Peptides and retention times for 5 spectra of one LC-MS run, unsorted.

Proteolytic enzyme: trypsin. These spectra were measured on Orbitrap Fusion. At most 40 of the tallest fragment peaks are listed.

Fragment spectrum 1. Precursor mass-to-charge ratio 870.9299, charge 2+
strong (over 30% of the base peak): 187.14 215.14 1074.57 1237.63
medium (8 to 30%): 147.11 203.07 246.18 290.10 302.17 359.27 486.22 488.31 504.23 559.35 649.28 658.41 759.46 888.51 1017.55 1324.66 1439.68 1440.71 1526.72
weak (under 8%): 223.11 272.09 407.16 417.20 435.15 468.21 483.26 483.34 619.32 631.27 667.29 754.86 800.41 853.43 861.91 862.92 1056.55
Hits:
#1 TLSDSYGEETVAELVK, 0.99
Peak labels:
| m/z | ion |
|---|---|
| 147.11 | y_1 |
| 187.14 | a_2 |
| 203.07 | internal-SD |
| 215.14 | b_2 |
| 246.18 | y_2 |
| 272.09 | internal-SDS-H2O |
| 290.10 | internal-SDS |
| 302.17 | b_3 |
| 359.27 | y_3 |
| 417.20 | b_4 |
| 486.22 | b_5-H2O |
| 488.31 | y_4 |
| 504.23 | b_5 |
| 559.35 | y_5 |
| 619.32 | y_11^2 |
| 649.28 | b_6-H2O |
| 658.41 | y_6 |
| 667.29 | b_6 |
| 754.86 | y_14-H2O^2 |
| 759.46 | y_7 |
| 888.51 | y_8 |
| 1017.55 | y_9 |
| 1056.55 | y_10-H2O |
| 1074.57 | y_10 |
| 1237.63 | y_11 |
| 1324.66 | y_12 |
| 1439.68 | y_13 |
| 1526.72 | y_14 |
Recorded at 110.5 min

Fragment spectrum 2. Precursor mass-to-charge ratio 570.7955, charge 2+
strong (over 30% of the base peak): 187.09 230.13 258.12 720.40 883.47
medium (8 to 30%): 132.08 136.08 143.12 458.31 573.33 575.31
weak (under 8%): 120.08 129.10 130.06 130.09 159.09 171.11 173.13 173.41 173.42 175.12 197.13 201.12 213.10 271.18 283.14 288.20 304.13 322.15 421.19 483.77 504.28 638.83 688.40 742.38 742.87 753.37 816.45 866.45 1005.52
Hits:
#1 AWYFDGILR, 0.99
Peak labels:
| m/z | ion |
|---|---|
| 120.08 | immonium F |
| 136.08 | immonium Y |
| 159.09 | immonium W |
| 175.12 | y_1 |
| 230.13 | a_2 |
| 258.12 | b_2 |
| 271.18 | y_2-NH3 |
| 288.20 | y_2 |
| 421.19 | b_3 |
| 458.31 | y_4 |
| 573.33 | y_5 |
| 720.40 | y_6 |
| 883.47 | y_7 |
Another precursor seems to contribute: GIVGGALLGGVGAIAGAASAK, charge 3, m/z 570.67; its peaks: b_2 171.11, y_6 504.28, y_7 575.31, y_8 688.40, y_10 816.45
Recorded at 124.7 min

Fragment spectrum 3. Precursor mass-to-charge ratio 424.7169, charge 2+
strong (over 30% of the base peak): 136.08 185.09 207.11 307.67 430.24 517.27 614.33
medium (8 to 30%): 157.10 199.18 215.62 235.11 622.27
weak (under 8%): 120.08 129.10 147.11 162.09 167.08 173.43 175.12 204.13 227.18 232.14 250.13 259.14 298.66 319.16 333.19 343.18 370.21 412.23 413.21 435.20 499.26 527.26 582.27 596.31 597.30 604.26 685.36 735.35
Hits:
#1 YAPSPTGR, 0.99
Peak labels:
| m/z | ion |
|---|---|
| 136.08 | immonium Y |
| 157.10 | internal-PS-CO |
| 167.08 | internal-PS-H2O |
| 175.12 | y_1 |
| 185.09 | internal-PS |
| 207.11 | a_2 |
| 215.62 | y_4^2 |
| 232.14 | y_2 |
| 235.11 | b_2 |
| 250.13 | y_5-H2O^2 |
| 259.14 | y_5^2 |
| 298.66 | y_6-H2O^2 |
| 307.67 | y_6^2 |
| 333.19 | y_3 |
| 343.18 | y_7^2 |
| 412.23 | y_4-H2O |
| 413.21 | y_4-NH3 |
| 430.24 | y_4 |
| 499.26 | y_5-H2O |
| 517.27 | y_5 |
| 596.31 | y_6-H2O |
| 597.30 | y_6-NH3 |
| 614.33 | y_6 |
| 685.36 | y_7 |
Recorded at 34.4 min

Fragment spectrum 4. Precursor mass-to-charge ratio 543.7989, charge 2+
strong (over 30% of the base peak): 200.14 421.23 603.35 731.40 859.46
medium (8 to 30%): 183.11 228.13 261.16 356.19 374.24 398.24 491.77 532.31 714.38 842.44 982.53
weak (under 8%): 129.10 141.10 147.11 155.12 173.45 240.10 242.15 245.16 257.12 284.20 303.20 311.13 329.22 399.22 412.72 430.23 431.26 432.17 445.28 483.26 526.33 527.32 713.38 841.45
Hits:
#1 NIQQASAAGVK, 0.99
Peak labels:
| m/z | ion |
|---|---|
| 129.10 | y_1-H2O |
| 147.11 | y_1 |
| 200.14 | a_2 |
| 228.13 | b_2 |
| 242.15 | internal-IQ |
| 257.12 | internal-QQ |
| 303.20 | y_3 |
| 356.19 | b_3 |
| 374.24 | y_4 |
| 421.23 | y_9-H2O^2 |
| 430.23 | y_9^2 |
| 445.28 | y_5 |
| 532.31 | y_6 |
| 603.35 | y_7 |
| 714.38 | y_8-NH3 |
| 731.40 | y_8 |
| 841.45 | y_9-H2O |
| 842.44 | y_9-NH3 |
| 859.46 | y_9 |
Recorded at 39.8 min

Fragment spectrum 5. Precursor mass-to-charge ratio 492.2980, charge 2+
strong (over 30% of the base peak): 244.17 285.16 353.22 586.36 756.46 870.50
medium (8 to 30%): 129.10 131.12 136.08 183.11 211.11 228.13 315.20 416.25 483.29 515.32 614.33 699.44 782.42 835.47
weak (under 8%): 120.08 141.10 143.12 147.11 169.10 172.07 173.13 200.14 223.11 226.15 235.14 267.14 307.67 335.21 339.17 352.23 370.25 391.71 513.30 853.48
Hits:
#1 INGIAVTAPK, 0.99
Peak labels:
| m/z | ion |
|---|---|
| 129.10 | y_1-H2O |
| 141.10 | internal-AP-CO |
| 147.11 | y_1 |
| 169.10 | internal-AP |
| 172.07 | internal-NG |
| 200.14 | a_2 |
| 211.11 | b_2-NH3 |
| 226.15 | y_2-H2O |
| 228.13 | b_2 |
| 244.17 | y_2 |
| 267.14 | b_3-H2O |
| 285.16 | b_3 |
| 315.20 | y_3 |
| 416.25 | y_4 |
| 483.29 | precursor-H2O^2 |
| 515.32 | y_5 |
| 586.36 | y_6 |
| 699.44 | y_7 |
| 756.46 | y_8 |
| 853.48 | y_9-NH3 |
| 870.50 | y_9 |
Recorded at 64.7 min